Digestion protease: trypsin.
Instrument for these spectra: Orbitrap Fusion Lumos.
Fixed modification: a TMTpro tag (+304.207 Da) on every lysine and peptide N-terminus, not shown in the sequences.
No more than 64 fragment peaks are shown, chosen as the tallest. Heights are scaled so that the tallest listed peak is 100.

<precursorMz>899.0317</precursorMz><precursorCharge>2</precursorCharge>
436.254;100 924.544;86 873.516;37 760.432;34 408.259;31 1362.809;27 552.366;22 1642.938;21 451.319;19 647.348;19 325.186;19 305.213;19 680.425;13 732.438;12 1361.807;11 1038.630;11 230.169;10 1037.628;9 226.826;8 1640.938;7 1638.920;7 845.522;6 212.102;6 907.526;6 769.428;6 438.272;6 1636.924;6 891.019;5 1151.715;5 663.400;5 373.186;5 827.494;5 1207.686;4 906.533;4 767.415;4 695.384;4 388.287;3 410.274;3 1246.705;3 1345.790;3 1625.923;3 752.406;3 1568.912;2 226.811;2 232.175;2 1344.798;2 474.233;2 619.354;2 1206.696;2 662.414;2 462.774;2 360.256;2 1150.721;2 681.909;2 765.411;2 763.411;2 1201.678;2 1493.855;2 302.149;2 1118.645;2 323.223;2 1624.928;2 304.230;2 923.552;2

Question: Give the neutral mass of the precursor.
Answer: Mass (neutral) 1796.049 Da, computed as (m/z − 1.00728) × 2.

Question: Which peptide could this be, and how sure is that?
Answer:
* MPNLLPFQTK (very high, 99%)

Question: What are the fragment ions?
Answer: y1 451.319; y2 552.366; y3 680.425; y4 827.494; y5 924.544; y5^2 462.774; y6 1037.628; y7 1150.721; y9 1361.807; b1 436.254; b3 647.348; b4 760.432; b5 873.516; y3-H2O 662.414; y3-NH3 663.400; y5-H2O 906.533; y5-NH3 907.526; a1 408.259; a3 619.354; a4 732.438; a5 845.522; internal-PN 212.102; internal-PNL 325.186; internal-PFQ 373.186; internal-PNLL 438.272; internal-PFQT 474.233; intact tag 305.213; y6 13C 1038.630

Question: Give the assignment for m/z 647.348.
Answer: Assignment for m/z 647.348: b3, i.e. the first 3 residues (MPN), charge 1+.

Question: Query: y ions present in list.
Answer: y1, y2, y3, y4, y5, y6, y7 and y9.

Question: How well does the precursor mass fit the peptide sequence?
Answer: -1.5 ppm, based on a calculated m/z of 899.0331.